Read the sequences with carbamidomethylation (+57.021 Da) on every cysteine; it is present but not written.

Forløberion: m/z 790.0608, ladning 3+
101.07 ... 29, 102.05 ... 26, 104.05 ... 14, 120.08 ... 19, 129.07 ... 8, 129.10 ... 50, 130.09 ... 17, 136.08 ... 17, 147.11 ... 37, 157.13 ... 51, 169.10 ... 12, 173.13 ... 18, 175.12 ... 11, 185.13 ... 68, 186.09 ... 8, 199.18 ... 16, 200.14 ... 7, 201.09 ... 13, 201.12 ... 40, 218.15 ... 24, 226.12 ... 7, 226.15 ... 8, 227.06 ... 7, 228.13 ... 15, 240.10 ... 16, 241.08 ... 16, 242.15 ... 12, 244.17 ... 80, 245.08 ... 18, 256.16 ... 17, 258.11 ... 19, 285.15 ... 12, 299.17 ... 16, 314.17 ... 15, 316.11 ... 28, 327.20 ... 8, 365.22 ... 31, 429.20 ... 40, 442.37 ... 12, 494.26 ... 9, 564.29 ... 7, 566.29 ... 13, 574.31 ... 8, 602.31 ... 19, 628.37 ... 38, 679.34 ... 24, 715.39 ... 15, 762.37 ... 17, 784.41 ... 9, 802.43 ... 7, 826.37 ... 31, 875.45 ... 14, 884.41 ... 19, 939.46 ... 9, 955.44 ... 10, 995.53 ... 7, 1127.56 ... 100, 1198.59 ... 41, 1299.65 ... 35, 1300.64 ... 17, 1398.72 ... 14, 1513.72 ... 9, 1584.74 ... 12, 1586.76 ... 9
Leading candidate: DKGSTILSLQEQEIM(+15.99)NAEFAK (prob. 99%)
Chemical formula: C101H166N26O37S
Theoretical neutral mass: 2367.1628 Da
Mass error: -0.9 ppm
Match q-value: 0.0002
From protein: C4-dicarboxylate anaerobic carrier (HMPREF9195_01153, A0AA87NS42)
Location: 212-232
Neutral mass: 2367.161 Da
Matched peaks: 147.11 = y(1); 218.15 = y(2); 365.22 = y(3); 494.26 = y(4); 679.34 = y(6); 826.37 = y(7); 939.46 = y(8); 602.31 = b(6); 715.39 = b(7); 802.43 = b(8); 129.10 = y(1)-H2O; 130.09 = y(1)-NH3; 200.14 = y(2)-H2O; 201.12 = y(2)-NH3; 762.37 = y(7)-CH4SO; 875.45 = y(8)-CH4SO; 226.12 = b(2)-H2O; 784.41 = b(8)-H2O; 574.31 = a(6); 101.07 = imm. Q; 102.05 = imm. E; 104.05 = imm. M; 120.08 = imm. F

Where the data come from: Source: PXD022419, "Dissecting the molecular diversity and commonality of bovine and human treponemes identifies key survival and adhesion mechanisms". Cleavage enzyme: trypsin. The instrument was Q Exactive.